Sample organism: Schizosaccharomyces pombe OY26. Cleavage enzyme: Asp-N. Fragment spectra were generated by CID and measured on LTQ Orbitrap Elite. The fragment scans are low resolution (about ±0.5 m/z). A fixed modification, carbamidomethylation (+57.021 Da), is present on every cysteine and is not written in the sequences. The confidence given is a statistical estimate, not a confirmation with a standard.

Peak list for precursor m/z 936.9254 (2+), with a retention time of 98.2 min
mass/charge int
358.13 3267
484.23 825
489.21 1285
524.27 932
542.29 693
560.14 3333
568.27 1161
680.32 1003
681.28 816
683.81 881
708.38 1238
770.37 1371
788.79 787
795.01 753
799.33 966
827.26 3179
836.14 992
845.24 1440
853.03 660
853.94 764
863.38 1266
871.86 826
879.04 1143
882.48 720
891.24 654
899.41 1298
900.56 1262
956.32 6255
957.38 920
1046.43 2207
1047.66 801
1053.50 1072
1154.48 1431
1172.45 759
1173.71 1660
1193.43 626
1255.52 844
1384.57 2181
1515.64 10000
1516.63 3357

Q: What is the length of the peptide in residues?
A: Residue count: 15.

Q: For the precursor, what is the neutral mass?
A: Neutral mass: 1871.836 Da; formula: (m/z − 1.00728) × 2.

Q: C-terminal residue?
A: Residue: glutamate (E).

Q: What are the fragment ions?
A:
358.13	y3 +PLE
489.21	y4 +M
1046.43	y9
1193.43	y10 +F
680.32	b5
827.26	b6 +F
956.32	b7 +E
1053.50	b8 +P
1154.48	b9 +T
1255.52	b10 +T
1384.57	b11 +E
1515.64	b12 +M
863.38	b14++ +PL
899.41	y8-H2O
799.33	a6 or y13++
957.38	b7 iso1
1516.63	b12 iso1

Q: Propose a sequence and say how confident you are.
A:
* DCIKYFEPTTEMPLE	99%

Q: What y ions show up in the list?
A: y3, y4, y9 and y10.

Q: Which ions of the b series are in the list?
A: b5, b6, b7, b8, b9, b10, b11, b12 and b14.